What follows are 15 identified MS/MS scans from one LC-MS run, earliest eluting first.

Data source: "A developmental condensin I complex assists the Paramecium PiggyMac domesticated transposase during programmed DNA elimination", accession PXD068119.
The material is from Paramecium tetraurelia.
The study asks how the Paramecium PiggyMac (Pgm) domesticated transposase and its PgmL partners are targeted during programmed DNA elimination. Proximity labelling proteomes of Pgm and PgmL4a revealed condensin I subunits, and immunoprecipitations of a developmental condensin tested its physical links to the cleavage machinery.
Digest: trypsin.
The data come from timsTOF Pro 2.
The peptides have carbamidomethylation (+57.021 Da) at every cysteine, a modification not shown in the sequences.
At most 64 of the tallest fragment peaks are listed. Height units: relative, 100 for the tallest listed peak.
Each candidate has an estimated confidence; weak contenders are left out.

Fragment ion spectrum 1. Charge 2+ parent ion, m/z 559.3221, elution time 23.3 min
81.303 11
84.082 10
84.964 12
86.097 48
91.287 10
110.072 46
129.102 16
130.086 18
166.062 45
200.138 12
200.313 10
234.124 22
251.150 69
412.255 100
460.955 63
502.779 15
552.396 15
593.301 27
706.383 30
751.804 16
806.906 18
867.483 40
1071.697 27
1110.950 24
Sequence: IHVNELPPAK
Assignment confidence: fairly confident
Fragment matches:
81.303 11 n/a
84.082 10 imm(K-NH3)
84.964 12 n/a
86.097 48 imm(L/I)
91.287 10 n/a
110.072 46 imm(H)
129.102 16 y1-H2O
130.086 18 y1-NH3
166.062 45 n/a
200.138 12 y2-H2O
200.313 10 n/a
234.124 22 n/a
251.150 69 b2
412.255 100 y4
460.955 63 n/a
502.779 15 y9 2+
552.396 15 n/a
593.301 27 b5
706.383 30 b6
751.804 16 n/a
806.906 18 n/a
867.483 40 y8
1071.697 27 n/a
1110.950 24 n/a

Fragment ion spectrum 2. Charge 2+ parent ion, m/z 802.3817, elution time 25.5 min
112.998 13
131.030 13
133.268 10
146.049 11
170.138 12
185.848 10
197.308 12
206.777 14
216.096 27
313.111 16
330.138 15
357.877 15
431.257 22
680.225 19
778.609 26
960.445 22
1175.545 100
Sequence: QSNVSQEEAAELNGK
Assignment confidence: fairly confident
Fragment matches:
112.998 13 n/a
131.030 13 n/a
133.268 10 n/a
146.049 11 n/a
170.138 12 n/a
185.848 10 n/a
197.308 12 n/a
206.777 14 n/a
216.096 27 b2
313.111 16 b3-NH3
330.138 15 b3
357.877 15 n/a
431.257 22 y4
680.225 19 n/a
778.609 26 n/a
960.445 22 n/a
1175.545 100 y11

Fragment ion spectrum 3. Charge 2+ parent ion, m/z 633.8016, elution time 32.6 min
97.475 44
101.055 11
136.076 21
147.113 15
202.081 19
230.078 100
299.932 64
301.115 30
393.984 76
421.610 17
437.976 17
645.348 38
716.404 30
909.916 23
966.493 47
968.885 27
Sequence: NDASYAGVNDLK
Assignment confidence: fairly confident
Fragment matches:
97.475 44 n/a
101.055 11 n/a
136.076 21 imm(Y)
147.113 15 y1
202.081 19 a2
230.078 100 b2
299.932 64 n/a
301.115 30 b3
393.984 76 n/a
421.610 17 n/a
437.976 17 n/a
645.348 38 n/a
716.404 30 y7
909.916 23 n/a
966.493 47 y9
968.885 27 n/a

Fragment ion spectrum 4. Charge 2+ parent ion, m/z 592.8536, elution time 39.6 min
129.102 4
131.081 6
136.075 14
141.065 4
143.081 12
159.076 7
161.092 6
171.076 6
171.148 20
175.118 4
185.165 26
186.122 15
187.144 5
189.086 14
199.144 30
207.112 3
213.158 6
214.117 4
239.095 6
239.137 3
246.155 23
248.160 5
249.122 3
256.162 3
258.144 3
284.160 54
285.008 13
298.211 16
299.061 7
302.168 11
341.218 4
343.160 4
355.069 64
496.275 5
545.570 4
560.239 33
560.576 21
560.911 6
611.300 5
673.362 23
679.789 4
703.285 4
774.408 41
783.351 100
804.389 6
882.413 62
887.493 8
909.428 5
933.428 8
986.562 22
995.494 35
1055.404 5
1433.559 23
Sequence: VVVITGAGNGLGK
Assignment confidence: fairly confident
Fragment matches:
129.102 4 y1-H2O
131.081 6 n/a
136.075 14 n/a
141.065 4 n/a
143.081 12 n/a
159.076 7 n/a
161.092 6 n/a
171.076 6 n/a
171.148 20 a2
175.118 4 n/a
185.165 26 n/a
186.122 15 y2-H2O
187.144 5 n/a
189.086 14 n/a
199.144 30 b2
207.112 3 n/a
213.158 6 n/a
214.117 4 n/a
239.095 6 n/a
239.137 3 n/a
246.155 23 n/a
248.160 5 n/a
249.122 3 n/a
256.162 3 n/a
258.144 3 n/a
284.160 54 n/a
285.008 13 n/a
298.211 16 b3
299.061 7 n/a
302.168 11 n/a
341.218 4 n/a
343.160 4 n/a
355.069 64 n/a
496.275 5 n/a
545.570 4 n/a
560.239 33 n/a
560.576 21 n/a
560.911 6 n/a
611.300 5 n/a
673.362 23 y8
679.789 4 n/a
703.285 4 n/a
774.408 41 y9
783.351 100 n/a
804.389 6 n/a
882.413 62 n/a
887.493 8 y10
909.428 5 n/a
933.428 8 n/a
986.562 22 y11
995.494 35 n/a
1055.404 5 n/a
1433.559 23 n/a

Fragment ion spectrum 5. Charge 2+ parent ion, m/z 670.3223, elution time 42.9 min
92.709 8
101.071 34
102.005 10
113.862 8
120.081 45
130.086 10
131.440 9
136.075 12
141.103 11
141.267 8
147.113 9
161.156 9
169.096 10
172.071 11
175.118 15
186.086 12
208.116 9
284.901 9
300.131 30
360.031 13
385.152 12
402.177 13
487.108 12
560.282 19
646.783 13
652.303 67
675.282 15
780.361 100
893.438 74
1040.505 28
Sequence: GNQFIQSEFNR
Assignment confidence: confident
Fragment matches:
92.709 8 n/a
101.071 34 imm(Q)
102.005 10 n/a
113.862 8 n/a
120.081 45 imm(F)
130.086 10 n/a
131.440 9 n/a
136.075 12 n/a
141.103 11 n/a
141.267 8 n/a
147.113 9 n/a
161.156 9 n/a
169.096 10 n/a
172.071 11 b2
175.118 15 y1
186.086 12 n/a
208.116 9 n/a
284.901 9 n/a
300.131 30 b3
360.031 13 n/a
385.152 12 n/a
402.177 13 n/a
487.108 12 n/a
560.282 19 b5
646.783 13 n/a
652.303 67 y5
675.282 15 n/a
780.361 100 y6
893.438 74 y7
1040.505 28 y8

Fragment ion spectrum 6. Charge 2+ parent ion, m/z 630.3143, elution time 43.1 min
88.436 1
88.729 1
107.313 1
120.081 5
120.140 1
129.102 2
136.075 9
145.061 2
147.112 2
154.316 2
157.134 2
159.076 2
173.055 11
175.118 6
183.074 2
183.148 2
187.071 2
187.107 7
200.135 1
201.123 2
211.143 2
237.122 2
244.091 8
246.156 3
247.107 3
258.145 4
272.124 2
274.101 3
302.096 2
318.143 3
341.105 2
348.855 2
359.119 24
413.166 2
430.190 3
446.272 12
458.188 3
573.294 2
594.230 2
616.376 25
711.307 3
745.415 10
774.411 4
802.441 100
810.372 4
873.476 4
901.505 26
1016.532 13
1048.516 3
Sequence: GDADVGEGISLAR
Assignment confidence: confident
Fragment matches:
88.436 1 n/a
88.729 1 n/a
107.313 1 n/a
120.081 5 n/a
120.140 1 n/a
129.102 2 n/a
136.075 9 n/a
145.061 2 a2
147.112 2 n/a
154.316 2 n/a
157.134 2 n/a
159.076 2 internal DA-CO
173.055 11 b2
175.118 6 y1
183.074 2 n/a
183.148 2 n/a
187.071 2 internal DA
187.107 7 n/a
200.135 1 n/a
201.123 2 internal IS
211.143 2 n/a
237.122 2 n/a
244.091 8 b3
246.156 3 y2
247.107 3 n/a
258.145 4 internal GIS
272.124 2 internal DVG
274.101 3 n/a
302.096 2 internal DAD
318.143 3 n/a
341.105 2 b4-H2O
348.855 2 n/a
359.119 24 b4
413.166 2 n/a
430.190 3 a5
446.272 12 y4
458.188 3 b5
573.294 2 n/a
594.230 2 n/a
616.376 25 y6
711.307 3 n/a
745.415 10 y7
774.411 4 n/a
802.441 100 y8
810.372 4 n/a
873.476 4 n/a
901.505 26 y9
1016.532 13 y10
1048.516 3 n/a

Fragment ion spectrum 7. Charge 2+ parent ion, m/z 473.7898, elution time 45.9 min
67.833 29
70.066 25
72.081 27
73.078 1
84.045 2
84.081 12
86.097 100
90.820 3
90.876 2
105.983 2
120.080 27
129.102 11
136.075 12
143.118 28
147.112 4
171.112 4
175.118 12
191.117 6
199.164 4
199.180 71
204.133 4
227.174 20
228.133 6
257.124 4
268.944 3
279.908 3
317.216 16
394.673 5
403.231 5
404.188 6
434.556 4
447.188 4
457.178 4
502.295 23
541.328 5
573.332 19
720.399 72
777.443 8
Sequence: IIFAGQIGK
Assignment confidence: confident
Fragment matches:
67.833 29 n/a
70.066 25 n/a
72.081 27 n/a
73.078 1 n/a
84.045 2 imm(Q-NH3)
84.081 12 imm(K-NH3)
86.097 100 imm(L/I)
90.820 3 n/a
90.876 2 n/a
105.983 2 n/a
120.080 27 imm(F)
129.102 11 y1-H2O
136.075 12 n/a
143.118 28 internal IG-CO
147.112 4 y1
171.112 4 internal IG
175.118 12 n/a
191.117 6 n/a
199.164 4 n/a
199.180 71 a2
204.133 4 y2
227.174 20 b2
228.133 6 n/a
257.124 4 internal AGQ
268.944 3 n/a
279.908 3 n/a
317.216 16 y3
394.673 5 n/a
403.231 5 n/a
404.188 6 internal FAGQ
434.556 4 n/a
447.188 4 n/a
457.178 4 n/a
502.295 23 b5
541.328 5 n/a
573.332 19 y6
720.399 72 y7
777.443 8 n/a

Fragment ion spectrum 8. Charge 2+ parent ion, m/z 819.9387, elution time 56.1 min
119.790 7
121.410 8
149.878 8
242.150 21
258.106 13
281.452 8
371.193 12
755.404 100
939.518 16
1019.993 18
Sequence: IQELSEAIPTGEVPR
Assignment confidence: fairly confident
Fragment matches:
119.790 7 n/a
121.410 8 n/a
149.878 8 n/a
242.150 21 b2
258.106 13 internal QE
281.452 8 n/a
371.193 12 b3
755.404 100 y7
939.518 16 y9
1019.993 18 n/a

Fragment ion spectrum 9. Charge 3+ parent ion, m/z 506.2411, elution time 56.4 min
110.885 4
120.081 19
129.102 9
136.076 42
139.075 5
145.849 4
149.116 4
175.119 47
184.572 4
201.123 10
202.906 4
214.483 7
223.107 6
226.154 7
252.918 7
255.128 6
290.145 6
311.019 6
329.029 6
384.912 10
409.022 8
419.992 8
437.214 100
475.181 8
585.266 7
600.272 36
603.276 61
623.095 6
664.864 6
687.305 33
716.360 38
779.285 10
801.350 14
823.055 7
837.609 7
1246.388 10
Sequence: KPFDDINSYFDR
Assignment confidence: confident
Fragment matches:
110.885 4 n/a
120.081 19 imm(F)
129.102 9 n/a
136.076 42 imm(Y)
139.075 5 n/a
145.849 4 n/a
149.116 4 n/a
175.119 47 y1
184.572 4 n/a
201.123 10 n/a
202.906 4 n/a
214.483 7 n/a
223.107 6 n/a
226.154 7 b2
252.918 7 n/a
255.128 6 n/a
290.145 6 y2
311.019 6 n/a
329.029 6 n/a
384.912 10 n/a
409.022 8 n/a
419.992 8 n/a
437.214 100 y3
475.181 8 internal PFDD
585.266 7 b5-H2O
600.272 36 y4
603.276 61 b5
623.095 6 n/a
664.864 6 n/a
687.305 33 y5
716.360 38 b6
779.285 10 n/a
801.350 14 y6
823.055 7 n/a
837.609 7 n/a
1246.388 10 n/a

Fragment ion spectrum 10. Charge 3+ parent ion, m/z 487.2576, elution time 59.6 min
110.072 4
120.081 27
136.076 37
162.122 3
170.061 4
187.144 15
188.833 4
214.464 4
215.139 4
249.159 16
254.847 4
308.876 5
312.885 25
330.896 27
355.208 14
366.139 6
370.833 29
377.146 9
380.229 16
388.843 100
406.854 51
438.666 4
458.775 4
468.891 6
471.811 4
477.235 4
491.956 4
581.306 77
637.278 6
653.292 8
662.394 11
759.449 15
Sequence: YLDFNILPEHAK
Assignment confidence: fairly confident
Fragment matches:
110.072 4 imm(H)
120.081 27 imm(F)
136.076 37 imm(Y)
162.122 3 n/a
170.061 4 n/a
187.144 15 n/a
188.833 4 n/a
214.464 4 n/a
215.139 4 n/a
249.159 16 a2
254.847 4 n/a
308.876 5 n/a
312.885 25 n/a
330.896 27 n/a
355.208 14 y3
366.139 6 n/a
370.833 29 n/a
377.146 9 internal DFN
380.229 16 n/a
388.843 100 n/a
406.854 51 n/a
438.666 4 n/a
458.775 4 n/a
468.891 6 n/a
471.811 4 n/a
477.235 4 n/a
491.956 4 n/a
581.306 77 y5
637.278 6 n/a
653.292 8 b5
662.394 11 n/a
759.449 15 n/a

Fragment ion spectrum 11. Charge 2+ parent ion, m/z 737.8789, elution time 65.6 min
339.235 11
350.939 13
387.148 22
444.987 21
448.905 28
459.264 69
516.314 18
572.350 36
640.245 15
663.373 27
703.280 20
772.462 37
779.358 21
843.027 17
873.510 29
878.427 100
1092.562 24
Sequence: [+42.0106]-SQESQTSLLGNLR
Assignment confidence: fairly confident
Fragment matches:
339.235 11 n/a
350.939 13 n/a
387.148 22 b3
444.987 21 n/a
448.905 28 n/a
459.264 69 y4
516.314 18 n/a
572.350 36 y5
640.245 15 n/a
663.373 27 n/a
703.280 20 b6
772.462 37 y7
779.358 21 n/a
843.027 17 n/a
873.510 29 y8
878.427 100 n/a
1092.562 24 n/a

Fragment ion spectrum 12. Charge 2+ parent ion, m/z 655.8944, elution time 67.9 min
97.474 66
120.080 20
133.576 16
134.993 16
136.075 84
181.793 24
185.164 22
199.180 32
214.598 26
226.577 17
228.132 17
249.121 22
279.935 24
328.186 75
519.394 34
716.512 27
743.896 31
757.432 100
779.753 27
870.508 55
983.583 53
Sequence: LDVLINNAGILR
Assignment confidence: fairly confident
Fragment matches:
97.474 66 n/a
120.080 20 n/a
133.576 16 n/a
134.993 16 n/a
136.075 84 n/a
181.793 24 n/a
185.164 22 n/a
199.180 32 n/a
214.598 26 n/a
226.577 17 n/a
228.132 17 n/a
249.121 22 n/a
279.935 24 n/a
328.186 75 b3
519.394 34 n/a
716.512 27 n/a
743.896 31 n/a
757.432 100 y7
779.753 27 n/a
870.508 55 y8
983.583 53 y9

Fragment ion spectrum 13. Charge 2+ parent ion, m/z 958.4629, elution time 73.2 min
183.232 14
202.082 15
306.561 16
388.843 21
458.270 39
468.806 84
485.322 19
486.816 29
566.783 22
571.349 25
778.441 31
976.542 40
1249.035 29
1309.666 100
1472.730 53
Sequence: NSNQYGFEIEYLPVSR
Assignment confidence: fairly confident
Fragment matches:
183.232 14 n/a
202.082 15 b2
306.561 16 n/a
388.843 21 n/a
458.270 39 y4
468.806 84 n/a
485.322 19 n/a
486.816 29 n/a
566.783 22 n/a
571.349 25 y5
778.441 31 n/a
976.542 40 y8
1249.035 29 n/a
1309.666 100 y11
1472.730 53 y12

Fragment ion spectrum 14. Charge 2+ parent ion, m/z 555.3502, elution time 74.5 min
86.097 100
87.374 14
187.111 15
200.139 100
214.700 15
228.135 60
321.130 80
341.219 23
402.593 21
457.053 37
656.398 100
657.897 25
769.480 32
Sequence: NLIIPLDLAK
Assignment confidence: fairly confident
Fragment matches:
86.097 100 imm(L/I)
87.374 14 n/a
187.111 15 n/a
200.139 100 a2
214.700 15 n/a
228.135 60 b2
321.130 80 n/a
341.219 23 b3
402.593 21 n/a
457.053 37 n/a
656.398 100 y6
657.897 25 n/a
769.480 32 y7

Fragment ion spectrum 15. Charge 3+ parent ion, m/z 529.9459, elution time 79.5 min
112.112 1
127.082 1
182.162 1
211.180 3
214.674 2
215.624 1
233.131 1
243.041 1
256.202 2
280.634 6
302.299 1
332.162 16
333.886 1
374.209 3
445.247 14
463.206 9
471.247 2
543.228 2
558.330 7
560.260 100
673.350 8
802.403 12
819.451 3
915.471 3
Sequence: AIM[+15.9949]ILEDIIPQCR
Assignment confidence: confident
Fragment matches:
112.112 1 n/a
127.082 1 n/a
182.162 1 n/a
211.180 3 n/a
214.674 2 n/a
215.624 1 n/a
233.131 1 n/a
243.041 1 n/a
256.202 2 n/a
280.634 6 y4 2+
302.299 1 n/a
332.162 16 b3
333.886 1 n/a
374.209 3 internal IM[+15.9949]I
445.247 14 b4
463.206 9 y3
471.247 2 internal ILED
543.228 2 y4-NH3
558.330 7 b5
560.260 100 y4
673.350 8 y5
802.403 12 b7
819.451 3 n/a
915.471 3 b8